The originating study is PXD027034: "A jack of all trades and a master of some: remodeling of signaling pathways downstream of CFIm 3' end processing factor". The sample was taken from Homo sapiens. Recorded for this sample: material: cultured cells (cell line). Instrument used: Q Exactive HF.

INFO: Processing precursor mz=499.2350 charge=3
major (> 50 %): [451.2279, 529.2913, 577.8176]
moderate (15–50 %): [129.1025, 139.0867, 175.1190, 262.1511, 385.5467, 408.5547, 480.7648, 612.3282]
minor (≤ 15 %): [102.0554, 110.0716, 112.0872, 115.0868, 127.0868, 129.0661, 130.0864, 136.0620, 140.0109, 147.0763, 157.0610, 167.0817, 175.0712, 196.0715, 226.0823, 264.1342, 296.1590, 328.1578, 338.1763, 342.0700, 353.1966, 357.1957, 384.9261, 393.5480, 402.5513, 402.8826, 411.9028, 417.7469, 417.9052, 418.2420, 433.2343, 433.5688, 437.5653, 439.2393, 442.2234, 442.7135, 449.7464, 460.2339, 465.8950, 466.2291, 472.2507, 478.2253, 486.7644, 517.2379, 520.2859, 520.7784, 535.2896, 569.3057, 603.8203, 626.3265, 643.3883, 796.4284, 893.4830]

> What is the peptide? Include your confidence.
1. SSS(+79.97)PPPRKTSESR	98%

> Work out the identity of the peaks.
ion	m/z
y9^2	529.2913
y10^2	577.8176
y8^2	480.7648
y2	262.1511
y1	175.1190
y10^3	385.5467
b2	175.0712
a2	147.0763
y9-NH3^2	520.7784
immonium R-NH3	112.0872
immonium E	102.0554
b2-H2O	157.0610
y10-NH3^2	569.3057
y9-H2O^2	520.2859
y4	478.2253
y8-NH3^2	472.2507
b3	342.0700